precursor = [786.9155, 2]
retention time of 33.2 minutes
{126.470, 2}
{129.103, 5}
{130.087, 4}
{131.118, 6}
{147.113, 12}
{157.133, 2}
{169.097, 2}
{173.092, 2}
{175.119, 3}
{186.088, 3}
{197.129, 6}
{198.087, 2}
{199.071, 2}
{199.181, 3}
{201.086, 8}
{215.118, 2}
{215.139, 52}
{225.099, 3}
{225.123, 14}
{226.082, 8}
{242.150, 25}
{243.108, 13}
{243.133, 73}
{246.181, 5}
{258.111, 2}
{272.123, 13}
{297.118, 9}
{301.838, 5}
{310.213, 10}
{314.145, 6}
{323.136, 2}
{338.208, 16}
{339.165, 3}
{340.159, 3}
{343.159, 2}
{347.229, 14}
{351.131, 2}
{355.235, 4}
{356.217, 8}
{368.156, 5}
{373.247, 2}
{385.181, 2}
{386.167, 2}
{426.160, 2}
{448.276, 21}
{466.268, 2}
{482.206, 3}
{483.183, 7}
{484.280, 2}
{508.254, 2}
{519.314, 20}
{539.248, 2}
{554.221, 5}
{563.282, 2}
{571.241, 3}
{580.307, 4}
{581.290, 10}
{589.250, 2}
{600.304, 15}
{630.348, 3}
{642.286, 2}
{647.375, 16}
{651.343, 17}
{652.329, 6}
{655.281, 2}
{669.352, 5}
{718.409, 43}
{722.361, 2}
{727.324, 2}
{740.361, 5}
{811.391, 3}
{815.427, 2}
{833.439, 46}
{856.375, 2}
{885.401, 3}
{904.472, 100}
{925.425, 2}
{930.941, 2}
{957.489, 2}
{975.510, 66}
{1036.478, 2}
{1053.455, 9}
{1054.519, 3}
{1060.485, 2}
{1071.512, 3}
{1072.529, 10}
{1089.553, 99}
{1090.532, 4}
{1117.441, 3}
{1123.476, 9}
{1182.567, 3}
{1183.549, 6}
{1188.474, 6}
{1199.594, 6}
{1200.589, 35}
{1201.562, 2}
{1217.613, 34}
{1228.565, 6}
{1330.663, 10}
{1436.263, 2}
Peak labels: 147.113: y1; 246.181: y2; 347.229: y3; 448.276: y4; 519.314: y5; 647.375: y6; 718.409: y7; 833.439: y8; 904.472: y9; 975.510: y10; 1089.553: y11; 1217.613: y12; 243.133: b2; 356.217: b3; 484.280: b4; 669.352: b6; 1054.519: b10; 129.103: y1-H2O; 130.087: y1-NH3; 630.348: y6-NH3; 815.427: y8-H2O; 1072.529: y11-NH3; 1199.594: y12-H2O; 1200.589: y12-NH3; 600.304: y12-H2O²⁺; 225.123: b2-H2O; 338.208: b3-H2O; 466.268: b4-H2O; 580.307: b5-H2O; 581.290: b5-NH3; 651.343: b6-H2O; 652.329: b6-NH3; 215.139: a2; 173.092: int AT; 186.088: int NA; 242.150: int IQ; 243.108: int QN; 258.111: int AAD; 314.145: int QNA; 355.235: int LIQ; 385.181: int QNAA; 386.167: int ADAQ
Match: ELIQNAADAQATTVK, high, 99%
Calculated monoisotopic mass: 1571.8155 Da | Mass error: +0.6 ppm | Cleavages seen: 13 of 14 | Organism: Sordaria macrospora | Observed mass: 1571.816 Da | Order taken from the database: E1-L2

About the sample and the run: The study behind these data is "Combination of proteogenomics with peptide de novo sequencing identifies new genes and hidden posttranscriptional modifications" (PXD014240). Organism: Sordaria macrospora. Sample conditions: strain: R19027 (wild type); genotype: wild type; genome: PRJNA391581; material: mycelium; time: 7 days; medium: BMM liquid medium; method: trypsin digestion, pH 8. Protein digestion was performed with trypsin.